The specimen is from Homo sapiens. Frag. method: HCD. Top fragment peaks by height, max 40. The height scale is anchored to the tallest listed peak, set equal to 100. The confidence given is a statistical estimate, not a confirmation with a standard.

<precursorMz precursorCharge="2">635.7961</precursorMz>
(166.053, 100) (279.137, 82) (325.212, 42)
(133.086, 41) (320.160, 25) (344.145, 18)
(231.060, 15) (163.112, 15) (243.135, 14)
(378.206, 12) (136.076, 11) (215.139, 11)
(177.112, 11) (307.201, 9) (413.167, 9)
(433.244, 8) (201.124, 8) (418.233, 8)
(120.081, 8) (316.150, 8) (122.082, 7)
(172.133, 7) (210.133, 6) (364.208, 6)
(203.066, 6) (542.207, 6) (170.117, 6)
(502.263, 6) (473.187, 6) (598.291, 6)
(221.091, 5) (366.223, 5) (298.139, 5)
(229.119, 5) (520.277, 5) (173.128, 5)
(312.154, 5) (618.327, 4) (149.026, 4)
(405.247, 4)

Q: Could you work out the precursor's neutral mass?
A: 1269.578 Da, obtained as 2 × (m/z − 1.00728).

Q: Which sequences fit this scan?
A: DDLESLGYVLM[Oxidation] 0.99

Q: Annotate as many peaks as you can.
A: 166.053 is y1, 279.137 is y2, 378.206 is y3, 598.291 is y5, 231.060 is b2, 344.145 is b3, 473.187 is b4, 215.139 is y2-64, 542.207 is b5-18, 203.066 is a2, 316.150 is a3, 173.128 is internal-SL-28, 201.124 is internal-SL, 221.091 is internal-GY, 229.119 is internal-DL, 243.135 is internal-LE, 320.160 is internal-GYV, 433.244 is internal-LGYV, 136.076 is immonium Y

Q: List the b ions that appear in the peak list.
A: b2, b3 and b4.

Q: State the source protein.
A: Casein kinase I isoform delta (CSNK1D, P48730), residues 194 to 204; the same sequence is also encoded elsewhere (other genes: 1).

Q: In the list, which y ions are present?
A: y1, y2, y3 and y5.

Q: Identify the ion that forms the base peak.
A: m/z 166.053 = y1; the last residue (M), charge 1+.